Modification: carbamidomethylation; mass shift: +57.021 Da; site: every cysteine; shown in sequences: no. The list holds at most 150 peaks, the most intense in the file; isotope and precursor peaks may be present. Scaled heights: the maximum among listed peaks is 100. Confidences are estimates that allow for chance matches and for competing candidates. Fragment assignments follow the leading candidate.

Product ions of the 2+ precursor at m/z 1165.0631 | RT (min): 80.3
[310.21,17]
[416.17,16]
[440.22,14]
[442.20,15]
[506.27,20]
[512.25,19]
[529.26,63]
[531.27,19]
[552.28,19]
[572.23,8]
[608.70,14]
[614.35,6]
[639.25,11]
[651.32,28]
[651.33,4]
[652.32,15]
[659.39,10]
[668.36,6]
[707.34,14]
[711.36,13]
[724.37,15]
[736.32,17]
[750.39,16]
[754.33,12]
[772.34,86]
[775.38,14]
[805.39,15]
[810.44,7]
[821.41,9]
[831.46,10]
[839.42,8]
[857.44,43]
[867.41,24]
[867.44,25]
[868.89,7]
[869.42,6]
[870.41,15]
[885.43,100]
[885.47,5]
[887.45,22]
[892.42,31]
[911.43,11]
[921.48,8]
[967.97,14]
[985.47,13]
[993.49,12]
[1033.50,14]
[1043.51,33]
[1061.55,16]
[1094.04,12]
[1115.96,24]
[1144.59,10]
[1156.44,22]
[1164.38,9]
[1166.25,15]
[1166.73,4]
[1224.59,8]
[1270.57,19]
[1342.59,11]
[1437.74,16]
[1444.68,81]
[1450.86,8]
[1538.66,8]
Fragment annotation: 651.32 y5; 750.39 y6; 821.41 y7; 1444.68 y12; 1043.51 y19++; 416.17 b4; 529.26 b5; 772.34 b8; 885.43 b9; 892.42 y16-NH3++; 754.33 b8-H2O; 867.41 b9-H2O; 652.32 y5 M+1
First choice: DQTAIGDAIPDFTYAVTNNFR
Est. probability: 0.90
Theoretical neutral mass: 2328.1022 Da
Error: +4.0 ppm
Bonds covered: 8 of 20
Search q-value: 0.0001
Protein's organism: Flavobacterium johnsoniae
Observed mass: 2328.112 Da
Residues the ladder does not order: D1-Q2, T3-A4, G6-A8, P10-Y14, T17-R21

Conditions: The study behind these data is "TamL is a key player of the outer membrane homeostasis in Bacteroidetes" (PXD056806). Taxonomy: Flavobacterium johnsoniae. Sample conditions: medium: CYE medium. Enzyme: trypsin. Note that the instrument was timsTOF Pro.